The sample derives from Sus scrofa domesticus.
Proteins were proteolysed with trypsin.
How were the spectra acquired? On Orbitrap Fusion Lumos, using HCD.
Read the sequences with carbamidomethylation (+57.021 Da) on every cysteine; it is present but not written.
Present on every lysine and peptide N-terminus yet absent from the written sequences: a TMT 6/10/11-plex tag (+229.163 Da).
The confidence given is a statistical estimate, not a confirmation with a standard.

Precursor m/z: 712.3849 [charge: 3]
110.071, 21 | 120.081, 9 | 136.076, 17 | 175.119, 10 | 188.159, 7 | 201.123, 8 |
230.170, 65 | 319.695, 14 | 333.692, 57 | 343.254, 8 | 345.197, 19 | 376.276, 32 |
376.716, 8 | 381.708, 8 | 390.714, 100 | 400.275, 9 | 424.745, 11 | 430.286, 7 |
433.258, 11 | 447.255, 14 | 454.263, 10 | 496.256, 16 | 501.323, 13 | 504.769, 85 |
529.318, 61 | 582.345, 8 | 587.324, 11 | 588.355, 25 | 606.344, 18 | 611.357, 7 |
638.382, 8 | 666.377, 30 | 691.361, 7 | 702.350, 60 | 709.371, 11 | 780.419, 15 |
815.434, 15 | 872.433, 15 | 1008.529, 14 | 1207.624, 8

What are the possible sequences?
DLEDILGGGEYRPDK (99%)

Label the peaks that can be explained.
136.076: Y immonium
230.170: cleaved tag
345.197: b1
376.276: y1
430.286: a2
454.263: y5(2+)
587.324: b3
588.355: y3
702.350: b4
815.434: b5
1207.624: y9

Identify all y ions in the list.
y1, y3, y5 and y9.

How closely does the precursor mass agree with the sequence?
Compared with the calculated m/z (712.3843), the error amounts to +0.8 ppm.

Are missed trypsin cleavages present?
No site was missed.